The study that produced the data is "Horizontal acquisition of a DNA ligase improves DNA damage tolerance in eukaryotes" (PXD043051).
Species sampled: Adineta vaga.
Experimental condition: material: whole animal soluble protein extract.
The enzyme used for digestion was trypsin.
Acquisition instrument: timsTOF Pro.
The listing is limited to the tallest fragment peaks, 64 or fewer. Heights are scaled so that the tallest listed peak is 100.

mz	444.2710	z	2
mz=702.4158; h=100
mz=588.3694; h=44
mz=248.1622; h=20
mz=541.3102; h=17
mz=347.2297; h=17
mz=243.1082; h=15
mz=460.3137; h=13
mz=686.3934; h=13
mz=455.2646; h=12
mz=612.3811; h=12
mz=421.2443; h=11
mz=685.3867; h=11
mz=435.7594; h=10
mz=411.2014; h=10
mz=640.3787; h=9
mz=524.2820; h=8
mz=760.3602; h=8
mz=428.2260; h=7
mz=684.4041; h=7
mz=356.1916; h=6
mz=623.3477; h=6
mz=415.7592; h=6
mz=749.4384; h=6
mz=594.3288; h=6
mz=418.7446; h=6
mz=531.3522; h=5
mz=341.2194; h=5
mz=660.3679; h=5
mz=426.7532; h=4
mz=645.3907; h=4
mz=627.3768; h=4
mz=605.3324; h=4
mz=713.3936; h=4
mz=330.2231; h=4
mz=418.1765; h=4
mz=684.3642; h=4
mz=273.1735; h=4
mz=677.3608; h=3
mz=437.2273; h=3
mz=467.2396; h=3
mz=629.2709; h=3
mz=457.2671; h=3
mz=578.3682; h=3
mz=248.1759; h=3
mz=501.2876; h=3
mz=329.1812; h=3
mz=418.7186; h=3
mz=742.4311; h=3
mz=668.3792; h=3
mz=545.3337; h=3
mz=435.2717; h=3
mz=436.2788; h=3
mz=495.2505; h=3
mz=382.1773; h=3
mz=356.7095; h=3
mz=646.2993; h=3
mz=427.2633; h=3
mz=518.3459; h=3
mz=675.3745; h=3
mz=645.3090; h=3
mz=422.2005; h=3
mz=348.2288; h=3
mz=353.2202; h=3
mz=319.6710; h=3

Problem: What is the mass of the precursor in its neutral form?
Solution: First m/z − 1.00728, then × 2: 886.527 Da.

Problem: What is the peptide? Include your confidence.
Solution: GKNGAIVTK
Certainty: 99%

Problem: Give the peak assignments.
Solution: {"243.1082": "int(NGA)", "248.1622": "y2", "341.2194": "int(GAIV)", "347.2297": "y3", "356.1916": "int(NGAI)", "411.2014": "b5-17", "415.7592": "y8^2", "428.2260": "b5", "435.7594": "p-17^2", "460.3137": "y4", "524.2820": "b6-17", "531.3522": "y5", "541.3102": "b6", "588.3694": "y6", "612.3811": "a7", "623.3477": "b7-17", "640.3787": "b7", "684.4041": "y7-18", "685.3867": "y7-17", "702.4158": "y7"}

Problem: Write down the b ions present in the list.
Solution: b5, b6 and b7.

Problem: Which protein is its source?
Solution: VWFA domain-containing protein (BJG266_LOCUS15280, A0A814FQM8, Adineta steineri), residues 697 to 705; number of other genes with the same peptide: 13.

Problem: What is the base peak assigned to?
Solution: Ion: y7. m/z: 702.4158. Corresponds to the last 7 residues (NGAIVTK), charge 1+.

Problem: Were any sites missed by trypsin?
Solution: Uncut after K2; total 1.